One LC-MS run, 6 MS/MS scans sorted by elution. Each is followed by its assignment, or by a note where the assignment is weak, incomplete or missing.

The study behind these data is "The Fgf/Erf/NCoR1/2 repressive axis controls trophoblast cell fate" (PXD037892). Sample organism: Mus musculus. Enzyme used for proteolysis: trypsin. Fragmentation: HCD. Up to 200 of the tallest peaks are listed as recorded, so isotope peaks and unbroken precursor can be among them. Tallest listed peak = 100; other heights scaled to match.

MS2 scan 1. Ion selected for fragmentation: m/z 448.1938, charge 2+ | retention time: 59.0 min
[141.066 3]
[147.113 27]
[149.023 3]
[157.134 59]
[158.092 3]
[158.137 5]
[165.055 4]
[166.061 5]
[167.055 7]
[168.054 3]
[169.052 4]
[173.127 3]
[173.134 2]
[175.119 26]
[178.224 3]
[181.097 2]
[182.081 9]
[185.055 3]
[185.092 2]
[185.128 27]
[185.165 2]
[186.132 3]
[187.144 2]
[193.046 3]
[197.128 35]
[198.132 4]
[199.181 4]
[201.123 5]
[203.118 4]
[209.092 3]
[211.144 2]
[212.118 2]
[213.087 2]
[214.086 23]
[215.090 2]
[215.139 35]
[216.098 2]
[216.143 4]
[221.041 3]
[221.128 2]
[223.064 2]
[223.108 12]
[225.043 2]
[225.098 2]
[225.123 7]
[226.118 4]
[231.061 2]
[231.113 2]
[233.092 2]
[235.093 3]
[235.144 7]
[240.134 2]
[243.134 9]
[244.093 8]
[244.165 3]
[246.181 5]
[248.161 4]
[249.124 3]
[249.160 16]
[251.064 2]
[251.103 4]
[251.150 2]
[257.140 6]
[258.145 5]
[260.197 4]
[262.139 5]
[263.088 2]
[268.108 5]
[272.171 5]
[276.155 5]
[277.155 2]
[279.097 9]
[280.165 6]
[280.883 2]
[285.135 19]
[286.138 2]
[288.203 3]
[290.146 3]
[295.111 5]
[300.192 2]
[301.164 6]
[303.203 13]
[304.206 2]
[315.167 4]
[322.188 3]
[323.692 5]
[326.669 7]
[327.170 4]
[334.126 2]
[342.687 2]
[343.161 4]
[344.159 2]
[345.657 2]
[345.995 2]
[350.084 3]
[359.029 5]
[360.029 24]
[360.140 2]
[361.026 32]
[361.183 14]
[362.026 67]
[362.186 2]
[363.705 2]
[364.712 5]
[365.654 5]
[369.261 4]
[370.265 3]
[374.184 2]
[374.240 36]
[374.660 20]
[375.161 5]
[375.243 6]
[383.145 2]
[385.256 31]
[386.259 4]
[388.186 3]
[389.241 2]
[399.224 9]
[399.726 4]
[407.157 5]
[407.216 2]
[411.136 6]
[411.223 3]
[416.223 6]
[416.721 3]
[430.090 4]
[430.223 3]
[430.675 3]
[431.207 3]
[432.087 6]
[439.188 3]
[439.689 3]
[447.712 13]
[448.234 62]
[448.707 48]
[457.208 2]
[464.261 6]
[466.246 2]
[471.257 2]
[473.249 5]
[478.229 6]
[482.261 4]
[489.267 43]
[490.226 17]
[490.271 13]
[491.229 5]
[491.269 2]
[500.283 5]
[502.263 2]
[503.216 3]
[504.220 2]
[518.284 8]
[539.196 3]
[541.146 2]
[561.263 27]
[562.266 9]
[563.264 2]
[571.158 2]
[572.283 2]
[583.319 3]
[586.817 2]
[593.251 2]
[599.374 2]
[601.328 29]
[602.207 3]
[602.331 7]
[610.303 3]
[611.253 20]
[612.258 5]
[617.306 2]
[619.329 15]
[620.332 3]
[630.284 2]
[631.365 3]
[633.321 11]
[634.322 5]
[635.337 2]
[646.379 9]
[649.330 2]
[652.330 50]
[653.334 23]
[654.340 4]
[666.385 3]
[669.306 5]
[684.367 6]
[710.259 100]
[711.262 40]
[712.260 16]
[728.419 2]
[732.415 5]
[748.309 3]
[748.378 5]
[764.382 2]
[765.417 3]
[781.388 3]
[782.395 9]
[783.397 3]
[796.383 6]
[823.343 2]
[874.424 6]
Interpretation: ALC[Methylthio]AEADR with an M+1 precursor - likely
Matched peaks:
157.134,a2
158.092,y1-NH3
158.137,a2 13C
175.119,y1
185.128,b2
186.132,b2 13C
290.146,y2
334.126,b3
344.159,y3-NH3
350.084,internal C[Methylthio]AE
361.183,y3
362.186,y3 13C
490.226,y4
491.229,y4 13C
561.263,y5
562.266,y5 13C
563.264,y5 13C2
710.259,y6
711.262,y6 13C
712.260,y6 13C2
823.343,y7

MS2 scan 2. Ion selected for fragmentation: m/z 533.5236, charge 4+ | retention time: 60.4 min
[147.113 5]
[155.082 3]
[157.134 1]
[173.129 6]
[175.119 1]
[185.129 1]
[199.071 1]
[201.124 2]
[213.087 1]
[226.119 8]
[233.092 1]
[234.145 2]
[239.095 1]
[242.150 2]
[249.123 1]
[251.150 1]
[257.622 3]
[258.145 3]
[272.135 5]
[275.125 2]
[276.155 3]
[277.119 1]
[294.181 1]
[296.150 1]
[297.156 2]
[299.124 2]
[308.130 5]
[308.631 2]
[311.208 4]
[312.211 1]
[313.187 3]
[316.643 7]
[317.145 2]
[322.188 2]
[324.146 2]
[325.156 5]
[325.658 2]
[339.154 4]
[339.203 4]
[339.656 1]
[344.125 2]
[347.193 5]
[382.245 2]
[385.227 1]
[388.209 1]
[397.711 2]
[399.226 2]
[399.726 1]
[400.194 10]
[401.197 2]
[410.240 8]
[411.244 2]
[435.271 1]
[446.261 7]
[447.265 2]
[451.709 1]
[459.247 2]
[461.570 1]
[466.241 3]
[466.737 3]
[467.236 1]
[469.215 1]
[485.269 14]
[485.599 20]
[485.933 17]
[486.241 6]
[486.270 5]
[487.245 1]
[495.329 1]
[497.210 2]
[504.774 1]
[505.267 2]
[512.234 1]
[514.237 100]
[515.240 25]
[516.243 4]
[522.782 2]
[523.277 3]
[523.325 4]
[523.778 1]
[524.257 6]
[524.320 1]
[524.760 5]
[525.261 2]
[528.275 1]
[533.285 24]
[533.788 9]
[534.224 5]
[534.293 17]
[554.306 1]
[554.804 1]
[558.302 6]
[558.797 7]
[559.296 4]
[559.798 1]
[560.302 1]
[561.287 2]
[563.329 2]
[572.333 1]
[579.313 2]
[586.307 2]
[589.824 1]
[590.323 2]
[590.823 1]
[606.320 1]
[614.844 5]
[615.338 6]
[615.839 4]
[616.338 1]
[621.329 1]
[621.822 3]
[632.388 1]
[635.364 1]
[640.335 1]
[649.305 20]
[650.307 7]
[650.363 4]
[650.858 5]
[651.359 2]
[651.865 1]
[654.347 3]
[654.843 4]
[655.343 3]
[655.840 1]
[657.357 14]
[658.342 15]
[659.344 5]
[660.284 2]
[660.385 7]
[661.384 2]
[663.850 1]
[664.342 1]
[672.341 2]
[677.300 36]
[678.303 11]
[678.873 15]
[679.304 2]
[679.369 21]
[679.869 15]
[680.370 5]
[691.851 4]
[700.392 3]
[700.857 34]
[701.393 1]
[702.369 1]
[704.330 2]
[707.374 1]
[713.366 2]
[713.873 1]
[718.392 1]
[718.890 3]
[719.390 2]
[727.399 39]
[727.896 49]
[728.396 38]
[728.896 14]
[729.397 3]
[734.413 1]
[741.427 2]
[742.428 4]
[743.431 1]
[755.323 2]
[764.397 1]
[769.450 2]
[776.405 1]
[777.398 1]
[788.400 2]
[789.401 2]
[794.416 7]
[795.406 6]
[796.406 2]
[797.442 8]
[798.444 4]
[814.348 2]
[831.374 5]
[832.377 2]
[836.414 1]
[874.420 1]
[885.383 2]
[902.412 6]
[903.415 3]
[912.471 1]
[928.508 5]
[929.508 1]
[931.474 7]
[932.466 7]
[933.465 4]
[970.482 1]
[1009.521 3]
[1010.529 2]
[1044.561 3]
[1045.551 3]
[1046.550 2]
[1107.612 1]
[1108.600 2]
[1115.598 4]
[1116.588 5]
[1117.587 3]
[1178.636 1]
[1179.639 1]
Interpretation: RDQNYPGAIAIHHPNVAEK with an M+1 precursor - likely
Matched peaks:
147.113,y1
155.082,internal PG
157.134,internal AI-CO
185.129,internal AI
226.119,internal PGA
242.150,internal GAI
251.150,internal IH
257.622,b4^2+
258.145,y2-H2O
272.135,b2
275.125,internal HH
276.155,y2
313.187,internal GAIA
322.188,internal AIH
339.154,b5^2+
339.203,internal PGAI
339.656,b5^2+ 13C
347.193,y3
388.209,internal IHH
397.711,y7^2+
400.194,b3
401.197,b3 13C
410.240,internal PGAIA
411.244,internal PGAIA 13C
435.271,internal IAIH
446.261,y4
447.265,y4 13C
451.709,b8^2+
459.247,internal AIHH
466.241,y8^2+
485.269,y14^3+
485.599,y14^3+ 13C
485.933,y14^3+ 13C2
486.241,a4
486.270,y14^3+ 13C3
487.245,a4 13C
497.210,b4-NH3
514.237,b4
515.240,b4 13C
516.243,b4 13C2
522.782,y9^2+
523.325,internal PGAIAI
558.302,y10^2+
614.844,y11^2+
640.335,y6-NH3
649.305,a5
650.307,a5 13C
650.363,y12^2+
657.357,y6
677.300,b5
678.303,b5 13C
678.873,y13^2+
679.304,b5 13C2
679.369,y13^2+ 13C
679.869,y13^2+ 13C2
680.370,y13^2+ 13C3
718.392,y14-H2O^2+
718.890,y14-NH3^2+
719.390,y14-NH3^2+ 13C
727.399,y14^2+
727.896,y14^2+ 13C
728.396,y14^2+ 13C2
728.896,y14^2+ 13C3
776.405,y7-H2O
794.416,y7
814.348,b7-NH3
831.374,b7
832.377,b7 13C
874.420,a8
885.383,b8-NH3
902.412,b8
903.415,b8 13C
931.474,y8
1044.561,y9
1115.598,y10

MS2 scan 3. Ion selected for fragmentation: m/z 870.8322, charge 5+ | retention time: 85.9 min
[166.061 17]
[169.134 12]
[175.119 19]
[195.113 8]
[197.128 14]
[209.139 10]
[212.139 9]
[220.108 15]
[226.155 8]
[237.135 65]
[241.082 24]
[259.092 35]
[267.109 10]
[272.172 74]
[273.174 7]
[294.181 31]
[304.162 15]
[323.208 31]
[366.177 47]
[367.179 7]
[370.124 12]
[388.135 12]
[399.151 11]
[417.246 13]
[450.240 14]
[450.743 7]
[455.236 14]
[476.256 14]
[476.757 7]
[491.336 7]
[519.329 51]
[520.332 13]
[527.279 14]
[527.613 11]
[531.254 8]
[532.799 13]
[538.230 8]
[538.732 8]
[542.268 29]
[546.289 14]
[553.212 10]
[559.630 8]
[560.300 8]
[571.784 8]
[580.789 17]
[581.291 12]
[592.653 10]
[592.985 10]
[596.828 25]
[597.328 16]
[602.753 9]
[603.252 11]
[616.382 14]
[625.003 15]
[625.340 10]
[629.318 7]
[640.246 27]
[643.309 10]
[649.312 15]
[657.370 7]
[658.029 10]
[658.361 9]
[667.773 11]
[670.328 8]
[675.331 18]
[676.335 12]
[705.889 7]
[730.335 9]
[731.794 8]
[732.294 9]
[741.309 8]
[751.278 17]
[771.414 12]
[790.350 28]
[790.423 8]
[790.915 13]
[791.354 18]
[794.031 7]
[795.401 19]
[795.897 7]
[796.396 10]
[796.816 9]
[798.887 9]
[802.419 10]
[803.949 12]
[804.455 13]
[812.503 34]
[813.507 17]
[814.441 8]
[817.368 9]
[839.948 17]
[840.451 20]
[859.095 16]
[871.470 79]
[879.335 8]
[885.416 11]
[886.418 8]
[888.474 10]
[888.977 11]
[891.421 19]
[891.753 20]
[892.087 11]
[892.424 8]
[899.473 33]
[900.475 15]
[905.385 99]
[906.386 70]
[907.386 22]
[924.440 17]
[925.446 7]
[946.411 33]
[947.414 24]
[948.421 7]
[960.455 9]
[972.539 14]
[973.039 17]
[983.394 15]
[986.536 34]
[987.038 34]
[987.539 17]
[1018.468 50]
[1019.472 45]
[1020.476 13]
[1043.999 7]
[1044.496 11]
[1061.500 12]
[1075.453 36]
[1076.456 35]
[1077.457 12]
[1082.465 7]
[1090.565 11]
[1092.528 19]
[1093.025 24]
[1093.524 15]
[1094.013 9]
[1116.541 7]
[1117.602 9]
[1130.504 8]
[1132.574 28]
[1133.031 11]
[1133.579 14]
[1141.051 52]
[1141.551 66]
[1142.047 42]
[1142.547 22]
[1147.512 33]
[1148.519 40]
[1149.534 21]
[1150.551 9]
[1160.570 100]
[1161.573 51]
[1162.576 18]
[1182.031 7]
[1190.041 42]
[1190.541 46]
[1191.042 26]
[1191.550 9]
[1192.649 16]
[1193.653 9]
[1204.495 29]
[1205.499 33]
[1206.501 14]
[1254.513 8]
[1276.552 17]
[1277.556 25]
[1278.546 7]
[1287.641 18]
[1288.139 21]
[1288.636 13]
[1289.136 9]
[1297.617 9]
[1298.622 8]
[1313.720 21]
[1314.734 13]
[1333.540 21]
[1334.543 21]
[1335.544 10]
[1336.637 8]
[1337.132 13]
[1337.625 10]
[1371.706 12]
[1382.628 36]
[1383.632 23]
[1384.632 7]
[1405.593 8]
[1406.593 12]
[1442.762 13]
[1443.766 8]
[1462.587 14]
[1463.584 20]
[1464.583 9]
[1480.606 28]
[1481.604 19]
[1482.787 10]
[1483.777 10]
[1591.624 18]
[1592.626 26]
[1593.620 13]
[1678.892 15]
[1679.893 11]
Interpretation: VHEPPREDTVPPKPVPPVPPPTQHLQPEGDVSQQSGGS[Phospho]PR - probable
Formula: C187H294N55O63P | Monoisotopic mass: 4349.1230 Da | Precursor error: +0.4 ppm | Explained intensity: 50% | Residues whose order the peaks leave open: V1-H2, P4-D8, P12-P14, P19-Q26, P27-E28, G29-D30, S32-Q34, G36-S38
Matched peaks:
169.134,internal VP-CO
175.119,y1
195.113,internal PP
197.128,internal VP
209.139,a2
226.155,internal PK
237.135,b2
267.109,internal HE
272.172,y2
273.174,y2 13C
294.181,internal VPP
323.208,internal PPK
366.177,b3
367.179,b3 13C
399.151,internal PEGD
455.236,y5-H3PO4
519.329,internal PPKPV
520.332,internal PPKPV 13C
527.279,b14^3+
527.613,b14^3+ 13C
531.254,b9^2+
542.268,b5-H2O
553.212,y5
560.300,b15^3+
571.784,b10-H2O^2+
580.789,b10^2+
581.291,b10^2+ 13C
592.653,b16^3+
592.985,b16^3+ 13C
616.382,internal PPKPVP
625.003,b17^3+
625.340,b17^3+ 13C
629.318,b11^2+
640.246,y6
658.029,b18^3+
658.361,b18^3+ 13C
670.328,y7-H3PO4
732.294,y14-NH3^2+
751.278,y7-NH3
839.948,b15^2+
840.451,b15^2+ 13C
879.335,y8-NH3
885.416,y9-H3PO4
886.418,y9-H3PO4 13C
888.474,b16^2+
888.977,b16^2+ 13C
891.421,y25^3+
891.753,y25^3+ 13C
892.087,y25^3+ 13C2
892.424,y25^3+ 13C3
924.440,y26^3+
960.455,b8
983.394,y9
986.536,b18^2+
987.038,b18^2+ 13C
987.539,b18^2+ 13C2
1043.999,y20-H3PO4^2+
1044.496,y20-H3PO4^2+ 13C
1061.500,b9
1082.465,y10
1092.528,y21-H3PO4^2+
1093.025,y21-H3PO4^2+ 13C
1093.524,y21-H3PO4^2+ 13C2
1132.574,a10
1133.579,a10 13C
1141.051,y22-H3PO4^2+
1141.551,y22-H3PO4^2+ 13C
1142.047,y22-H3PO4^2+ 13C2
1142.547,y22-H3PO4^2+ 13C3
1160.570,b10
1161.573,b10 13C
1162.576,b10 13C2
1190.041,y22^2+
1190.541,y22^2+ 13C
1191.042,y22^2+ 13C2
1191.550,y22^2+ 13C3
1254.513,y12
1287.641,y25-H3PO4^2+
1288.139,y25-H3PO4^2+ 13C
1288.636,y25-H3PO4^2+ 13C2
1289.136,y25-H3PO4^2+ 13C3
1336.637,y25^2+
1337.132,y25^2+ 13C
1337.625,y25^2+ 13C2
1382.628,y14-H3PO4
1383.632,y14-H3PO4 13C
1384.632,y14-H3PO4 13C2
1462.587,y14-H2O
1463.584,y14-NH3
1464.583,y14-NH3 13C
1480.606,y14
1481.604,y14 13C
1678.892,b15
1679.893,b15 13C

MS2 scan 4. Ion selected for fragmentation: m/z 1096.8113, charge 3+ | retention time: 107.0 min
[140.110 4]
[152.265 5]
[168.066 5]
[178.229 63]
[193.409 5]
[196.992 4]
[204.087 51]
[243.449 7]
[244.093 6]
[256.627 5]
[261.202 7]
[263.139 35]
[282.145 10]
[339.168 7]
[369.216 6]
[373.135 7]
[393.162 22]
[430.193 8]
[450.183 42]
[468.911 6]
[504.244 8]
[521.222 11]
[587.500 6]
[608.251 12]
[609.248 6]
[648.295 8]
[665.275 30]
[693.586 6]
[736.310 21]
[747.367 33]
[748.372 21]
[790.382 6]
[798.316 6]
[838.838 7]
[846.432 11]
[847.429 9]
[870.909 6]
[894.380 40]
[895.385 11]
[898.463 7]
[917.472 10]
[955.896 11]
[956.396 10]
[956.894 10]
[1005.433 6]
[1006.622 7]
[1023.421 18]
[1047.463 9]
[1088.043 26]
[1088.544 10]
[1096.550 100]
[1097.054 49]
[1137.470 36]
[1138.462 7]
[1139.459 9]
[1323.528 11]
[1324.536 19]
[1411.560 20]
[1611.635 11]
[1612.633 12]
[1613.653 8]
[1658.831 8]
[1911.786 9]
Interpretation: DKADFAVVAGDEASPTTGGSSGENEGTAGSAGPC[Methylthio]K with an M+2 precursor - confident
Formula: C132H208N38O56S2 | Monoisotopic mass: 3285.4038 Da | Explained intensity: 45% | Residues whose order the peaks leave open: D1-D4, F5-A6, G10-S14, P15-T17, G18-S21, G22-E23, G26-T27, P33-K35
Matched peaks:
244.093,internal EN
373.135,internal ENE
393.162,y3
430.193,b4
450.183,y4
521.222,y5
608.251,y6
648.295,b6
665.275,y7
736.310,y8
747.367,b7
748.372,b7 13C
846.432,b8
847.429,b8 13C
894.380,y10
895.385,y10 13C
917.472,b9
955.896,y21^2+
956.396,y21^2+ 13C
956.894,y21^2+ 13C2
1023.421,y11
1137.470,y12
1323.528,y14
1324.536,y14 13C
1611.635,y18
1612.633,y18 13C

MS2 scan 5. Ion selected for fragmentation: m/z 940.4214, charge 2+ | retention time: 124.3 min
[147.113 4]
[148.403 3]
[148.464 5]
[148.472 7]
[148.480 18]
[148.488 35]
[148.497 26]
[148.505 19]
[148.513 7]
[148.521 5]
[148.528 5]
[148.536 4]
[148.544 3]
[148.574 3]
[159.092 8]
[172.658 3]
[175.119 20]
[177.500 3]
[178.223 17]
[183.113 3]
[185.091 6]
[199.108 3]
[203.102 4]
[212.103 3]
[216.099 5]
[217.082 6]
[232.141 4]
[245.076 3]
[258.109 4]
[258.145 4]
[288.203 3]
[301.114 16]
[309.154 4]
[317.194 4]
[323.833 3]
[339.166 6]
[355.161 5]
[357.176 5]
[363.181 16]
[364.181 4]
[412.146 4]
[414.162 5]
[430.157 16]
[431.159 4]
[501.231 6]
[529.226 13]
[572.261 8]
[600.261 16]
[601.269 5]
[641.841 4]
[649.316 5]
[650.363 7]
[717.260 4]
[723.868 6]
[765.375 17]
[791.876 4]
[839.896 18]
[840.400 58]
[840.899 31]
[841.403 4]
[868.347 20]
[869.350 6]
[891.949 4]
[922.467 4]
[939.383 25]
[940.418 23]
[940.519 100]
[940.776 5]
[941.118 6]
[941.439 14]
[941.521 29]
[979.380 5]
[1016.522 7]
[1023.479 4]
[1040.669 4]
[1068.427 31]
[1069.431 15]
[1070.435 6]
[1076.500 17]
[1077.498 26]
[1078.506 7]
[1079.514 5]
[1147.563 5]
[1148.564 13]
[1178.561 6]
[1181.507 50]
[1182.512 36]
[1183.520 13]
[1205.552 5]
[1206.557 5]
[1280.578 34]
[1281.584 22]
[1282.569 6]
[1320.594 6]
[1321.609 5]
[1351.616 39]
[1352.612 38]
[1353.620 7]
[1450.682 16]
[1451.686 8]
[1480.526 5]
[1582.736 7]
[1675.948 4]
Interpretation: N[Deamidated]GQEVAVLEASSSEDMGR - probable
Formula: C74H122N22O33S | Monoisotopic mass: 1878.8265 Da | Precursor error: +0.9 ppm | Explained intensity: 41% | Residues whose order the peaks leave open: N1-Q3, E9-A10, S11-D15
Matched peaks:
175.119,y1
232.141,y2
301.114,b3
339.166,internal QEV-H2O
357.176,internal QEV
363.181,y3
364.181,y3 13C
412.146,b4-H2O
430.157,b4
431.159,b4 13C
501.231,a5
529.226,b5
600.261,b6
601.269,b6 13C
868.347,y8
869.350,y8 13C
940.418,parent^2+
1068.427,y10
1069.431,y10 13C
1070.435,y10 13C2
1181.507,y11
1182.512,y11 13C
1183.520,y11 13C2
1280.578,y12
1281.584,y12 13C
1351.616,y13
1352.612,y13 13C
1353.620,y13 13C2
1450.682,y14
1451.686,y14 13C

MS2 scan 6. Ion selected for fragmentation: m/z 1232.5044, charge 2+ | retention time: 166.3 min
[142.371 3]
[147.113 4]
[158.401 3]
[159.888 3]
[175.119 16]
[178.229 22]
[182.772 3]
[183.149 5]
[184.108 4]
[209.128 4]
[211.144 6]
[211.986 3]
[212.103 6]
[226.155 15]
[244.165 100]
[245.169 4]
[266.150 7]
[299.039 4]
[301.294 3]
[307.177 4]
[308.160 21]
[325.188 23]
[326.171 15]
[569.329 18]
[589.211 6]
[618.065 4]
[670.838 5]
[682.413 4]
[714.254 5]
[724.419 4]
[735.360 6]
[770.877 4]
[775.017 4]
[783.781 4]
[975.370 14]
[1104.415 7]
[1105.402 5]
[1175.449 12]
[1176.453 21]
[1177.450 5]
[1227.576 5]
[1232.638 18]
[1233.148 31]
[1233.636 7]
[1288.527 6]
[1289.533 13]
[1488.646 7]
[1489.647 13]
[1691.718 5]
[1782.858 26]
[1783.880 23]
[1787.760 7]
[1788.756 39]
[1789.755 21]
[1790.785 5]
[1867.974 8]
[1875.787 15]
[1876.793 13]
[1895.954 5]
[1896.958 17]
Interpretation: NPIC[Methylthio]DSPSDSLLAENFSC[Methylthio]STDR with an M+1 precursor - probable
Formula: C98H155N27O39S4 | Monoisotopic mass: 2461.9858 Da | Explained intensity: 29% | Residues whose order the peaks leave open: N1-P2, C4-D5, P7-L11, L12-A13, N15-F16, S17-D21
Matched peaks:
175.119,y1
184.108,a2
212.103,b2
307.177,b3-H2O
308.160,b3-NH3
325.188,b3
589.211,b5
714.254,y6
1104.415,y9
1288.527,y11
1289.533,y11 13C
1488.646,b14
1489.647,b14 13C
1787.760,y16
1788.756,y16 13C
1789.755,y16 13C2